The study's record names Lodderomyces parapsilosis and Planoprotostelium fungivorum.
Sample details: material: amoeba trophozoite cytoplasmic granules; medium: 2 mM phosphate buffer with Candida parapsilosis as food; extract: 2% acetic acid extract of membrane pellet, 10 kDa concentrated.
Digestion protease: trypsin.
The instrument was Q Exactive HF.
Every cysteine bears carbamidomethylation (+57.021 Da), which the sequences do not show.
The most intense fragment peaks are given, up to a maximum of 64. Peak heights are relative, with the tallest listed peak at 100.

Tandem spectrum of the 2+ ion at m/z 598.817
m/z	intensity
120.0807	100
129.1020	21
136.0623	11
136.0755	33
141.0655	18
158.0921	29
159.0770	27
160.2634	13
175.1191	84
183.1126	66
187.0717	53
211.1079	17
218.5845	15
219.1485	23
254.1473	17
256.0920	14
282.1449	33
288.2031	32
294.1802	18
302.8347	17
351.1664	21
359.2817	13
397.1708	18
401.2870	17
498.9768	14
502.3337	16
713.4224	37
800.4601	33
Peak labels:
y1	175.1191
y2	288.2031
y3	401.2870
y4	502.3337
y7	800.4601
b2	211.1079
b3	282.1449
b4	397.1708
y1-NH3	158.0921
a2	183.1126
a3	254.1473
internal-AD-CO	159.0770
internal-AD	187.0717
Peptide candidates:
1. (pyro)-QVADSNPTLIR [secure]
Calculated monoisotopic mass: 1195.6197 Da
Share of listed intensity explained: 55%
Bonds covered: 7 of 10
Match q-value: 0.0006
Organism: Planoprotostelium fungivorum
Residues the ladder does not order: Q1-V2, S5-P7